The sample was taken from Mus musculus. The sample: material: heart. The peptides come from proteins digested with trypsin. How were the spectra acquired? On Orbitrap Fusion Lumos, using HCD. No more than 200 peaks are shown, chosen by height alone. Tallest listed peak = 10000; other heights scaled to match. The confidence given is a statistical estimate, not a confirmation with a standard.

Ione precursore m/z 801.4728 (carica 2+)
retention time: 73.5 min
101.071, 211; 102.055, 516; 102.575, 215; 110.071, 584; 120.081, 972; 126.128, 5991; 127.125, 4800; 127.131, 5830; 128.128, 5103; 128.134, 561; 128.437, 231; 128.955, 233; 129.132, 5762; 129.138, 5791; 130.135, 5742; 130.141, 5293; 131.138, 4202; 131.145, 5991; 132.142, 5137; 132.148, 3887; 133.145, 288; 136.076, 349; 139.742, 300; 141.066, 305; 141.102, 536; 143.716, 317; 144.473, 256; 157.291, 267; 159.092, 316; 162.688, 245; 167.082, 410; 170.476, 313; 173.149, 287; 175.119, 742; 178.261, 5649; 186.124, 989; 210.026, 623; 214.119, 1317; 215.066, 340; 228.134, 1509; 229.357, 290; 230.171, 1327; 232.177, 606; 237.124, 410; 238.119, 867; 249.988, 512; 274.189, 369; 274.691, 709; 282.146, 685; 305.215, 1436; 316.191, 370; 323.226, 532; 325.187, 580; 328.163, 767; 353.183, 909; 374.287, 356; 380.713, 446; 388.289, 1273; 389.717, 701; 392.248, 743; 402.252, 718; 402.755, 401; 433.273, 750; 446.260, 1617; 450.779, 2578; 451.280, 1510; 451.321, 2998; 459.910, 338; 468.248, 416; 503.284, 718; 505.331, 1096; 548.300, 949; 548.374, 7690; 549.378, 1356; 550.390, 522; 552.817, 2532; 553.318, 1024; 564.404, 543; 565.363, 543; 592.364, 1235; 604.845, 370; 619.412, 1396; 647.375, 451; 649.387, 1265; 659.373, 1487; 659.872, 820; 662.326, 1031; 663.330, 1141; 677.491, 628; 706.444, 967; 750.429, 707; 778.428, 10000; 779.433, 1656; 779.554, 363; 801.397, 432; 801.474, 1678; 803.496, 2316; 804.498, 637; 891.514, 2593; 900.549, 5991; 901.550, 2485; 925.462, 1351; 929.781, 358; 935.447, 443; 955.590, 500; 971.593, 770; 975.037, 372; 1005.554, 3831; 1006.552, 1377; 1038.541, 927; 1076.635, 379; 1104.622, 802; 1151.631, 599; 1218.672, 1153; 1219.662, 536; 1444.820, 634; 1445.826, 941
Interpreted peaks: y1 +K[TMTpro] at 451.321 | y2 +L at 564.404 | y3 +L at 677.491 | y5 +YD at 955.590 | b1 +[TMTpro]-Q at 433.273 | b2 +D at 548.300 | b3 +V at 647.375 | b5 +YD at 925.462 | b6 +L at 1038.541 | b7 +L at 1151.631 | prec^2 at 801.474 | imm(Q) at 101.071 | imm(Y) at 136.076 | intact tag at 305.215 | tag reporter at 126.128 | tag reporter at 127.125 | tag reporter at 127.131 | tag reporter at 128.128 | tag reporter at 128.134 | tag reporter at 129.132 | tag reporter at 129.138 | tag reporter at 130.135 | tag reporter at 130.141 | tag reporter at 131.138 | tag reporter at 131.145 | tag reporter at 132.142 | tag reporter at 132.148 | tag reporter at 133.145
Best hit: [TMTpro]-QDVYDLLK[TMTpro] (90%)
Theoretical neutral mass: 1600.9322 Da
Mass error: -0.7 ppm
Explained intensity: 43%
Backbone bonds with an ion: 6 of 7
Protein: 26S proteasome non-ATPase regulatory subunit 1 (Psmd1, Q3TXS7)
Species: Mus musculus
Looks chimeric with: [TMTpro]-SISGEINVNVIAPPSAPK[TMTpro], 3+, precursor 801.14. Ions: b2 at 505.331 | y2 at 548.374 | b3 at 592.364 | y3 at 619.412 | b4 at 649.387 | y4 at 706.444 | b5 at 778.428 | y5 at 803.496 | b6 at 891.514 | y6 at 900.549 | y7 at 971.593 | b7 at 1005.554 | b8 at 1104.622 | b9 at 1218.672